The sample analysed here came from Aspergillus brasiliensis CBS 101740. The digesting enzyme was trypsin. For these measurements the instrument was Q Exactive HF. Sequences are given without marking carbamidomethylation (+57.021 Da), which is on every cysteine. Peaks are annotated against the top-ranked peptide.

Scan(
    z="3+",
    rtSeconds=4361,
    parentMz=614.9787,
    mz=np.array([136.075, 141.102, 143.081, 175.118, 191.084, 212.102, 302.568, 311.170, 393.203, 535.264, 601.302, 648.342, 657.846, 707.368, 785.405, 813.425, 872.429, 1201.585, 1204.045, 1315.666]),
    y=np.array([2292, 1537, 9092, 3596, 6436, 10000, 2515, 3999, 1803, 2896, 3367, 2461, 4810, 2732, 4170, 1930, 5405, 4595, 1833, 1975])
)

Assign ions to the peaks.
y1 at 175.12 | y4 at 535.26 | y5 at 648.34 | y6 at 785.41 | y6^2 at 393.20 | y7 at 872.43 | y10 at 1201.59 | y10^2 at 601.30 | y11^2 at 657.85 | y12^2 at 707.37 | a2 at 191.08 | int. PN at 212.10 | int. PNV at 311.17

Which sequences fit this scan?
SMPNVLDTLSHICTVR (0.99)

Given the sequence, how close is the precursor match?
From the calculated m/z, 614.9782, an error of +0.8 ppm follows.

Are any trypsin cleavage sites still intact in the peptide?
No.